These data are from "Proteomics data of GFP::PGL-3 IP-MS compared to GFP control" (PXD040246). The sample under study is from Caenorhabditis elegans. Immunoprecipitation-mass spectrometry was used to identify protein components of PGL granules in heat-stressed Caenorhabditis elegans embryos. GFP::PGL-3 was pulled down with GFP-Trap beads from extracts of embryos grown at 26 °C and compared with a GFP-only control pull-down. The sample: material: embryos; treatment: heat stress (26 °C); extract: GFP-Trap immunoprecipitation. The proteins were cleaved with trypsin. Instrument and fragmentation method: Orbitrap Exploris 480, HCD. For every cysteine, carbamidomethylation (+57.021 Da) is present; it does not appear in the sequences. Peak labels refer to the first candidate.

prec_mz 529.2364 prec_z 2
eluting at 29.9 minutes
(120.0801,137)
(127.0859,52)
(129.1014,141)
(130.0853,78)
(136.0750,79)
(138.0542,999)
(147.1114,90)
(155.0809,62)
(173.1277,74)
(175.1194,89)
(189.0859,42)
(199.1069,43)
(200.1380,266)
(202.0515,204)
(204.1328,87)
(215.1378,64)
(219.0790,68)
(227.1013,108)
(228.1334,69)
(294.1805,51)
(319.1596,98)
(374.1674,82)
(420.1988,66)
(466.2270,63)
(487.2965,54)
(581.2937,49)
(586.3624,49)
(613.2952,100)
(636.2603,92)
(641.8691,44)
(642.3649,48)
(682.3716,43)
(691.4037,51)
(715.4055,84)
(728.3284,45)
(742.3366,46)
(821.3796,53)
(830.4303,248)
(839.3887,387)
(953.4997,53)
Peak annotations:
147.1114 → y_1 +K
204.1328 → y_2 +G
319.1596 → y_3 +N[+0.9840]
466.2270 → y_4 +F
613.2952 → y_5 +F
742.3366 → y_6 +E
839.3887 → y_7 +P
420.1988 → y_7++
219.0790 → b_2 +AM[+15.9949]
129.1014 → y_1-H2O
130.0853 → y_1-NH3
821.3796 → y_7-H2O
155.0809 → b_2-CH4SO
374.1674 → internal PEF
636.2603 → internal PEFFN[+0.9840]
120.0801 → imm(F)
Proposed peptides:
#1 AM[+15.9949]PEFFN[+0.9840]GK (almost certain)
Modified residues: oxidation on M2 and deamidation on N7; Monoisotopic mass: 1056.4586 Da; Error: -0.4 ppm; Explained intensity: 36%; Bond coverage: 7 of 8; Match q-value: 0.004; Protein: SWI/SNF complex subunit SMARCC2 (swsn-1, H8ESF3); Location: 104-112; Protein's organism: Caenorhabditis elegans; Precursor neutral mass: 1056.458 Da; Stretches of unproven order: A1-M2